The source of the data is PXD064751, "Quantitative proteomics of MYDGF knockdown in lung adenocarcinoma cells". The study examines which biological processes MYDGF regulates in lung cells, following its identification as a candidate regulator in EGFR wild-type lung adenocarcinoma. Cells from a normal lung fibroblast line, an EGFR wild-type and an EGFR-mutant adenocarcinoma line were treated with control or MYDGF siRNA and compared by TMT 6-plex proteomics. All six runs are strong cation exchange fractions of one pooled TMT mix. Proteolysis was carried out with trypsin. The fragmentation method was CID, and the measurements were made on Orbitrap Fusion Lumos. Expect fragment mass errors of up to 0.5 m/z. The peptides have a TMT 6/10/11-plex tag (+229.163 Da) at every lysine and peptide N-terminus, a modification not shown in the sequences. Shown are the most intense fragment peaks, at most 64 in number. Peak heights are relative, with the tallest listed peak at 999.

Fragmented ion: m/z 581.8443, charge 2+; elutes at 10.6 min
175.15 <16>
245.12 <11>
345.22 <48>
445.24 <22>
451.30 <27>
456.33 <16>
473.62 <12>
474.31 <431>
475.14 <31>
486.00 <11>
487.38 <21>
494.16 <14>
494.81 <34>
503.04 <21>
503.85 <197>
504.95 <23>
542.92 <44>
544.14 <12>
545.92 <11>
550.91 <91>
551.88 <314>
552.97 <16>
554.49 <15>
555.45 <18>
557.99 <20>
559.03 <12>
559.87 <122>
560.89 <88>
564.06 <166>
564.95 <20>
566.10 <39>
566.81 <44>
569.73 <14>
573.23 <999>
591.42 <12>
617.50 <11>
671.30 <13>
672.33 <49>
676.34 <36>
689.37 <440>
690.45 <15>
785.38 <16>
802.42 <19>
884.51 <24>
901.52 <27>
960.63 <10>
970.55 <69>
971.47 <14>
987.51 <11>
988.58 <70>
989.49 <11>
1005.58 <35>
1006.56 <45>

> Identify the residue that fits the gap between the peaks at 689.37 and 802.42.
A residue mass of 113.08, that of leucine or isoleucine (L/I), matches the observed gap of 113.05.

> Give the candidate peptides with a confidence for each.
  TRSDIVSR: 95%

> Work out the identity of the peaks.
175.15,y1
474.31,y4
676.34,y6
487.38,b2
689.37,b4
345.22,b4^2+
802.42,b5
901.52,b6
451.30,b6^2+
988.58,b7
494.81,b7^2+
672.33,b4-NH3
884.51,b6-NH3
970.55,b7-H2O
573.23,precursor-H2O^2+
475.14,y4 iso1
690.45,b4 iso1
989.49,b7 iso1

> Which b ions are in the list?
b2, b4, b5, b6 and b7.

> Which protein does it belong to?
Protein disulfide-isomerase A6 (PDIA6, Q15084), residues 257 to 264.

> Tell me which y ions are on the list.
y1, y4 and y6.

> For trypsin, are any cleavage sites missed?
Missed after R2; count 1.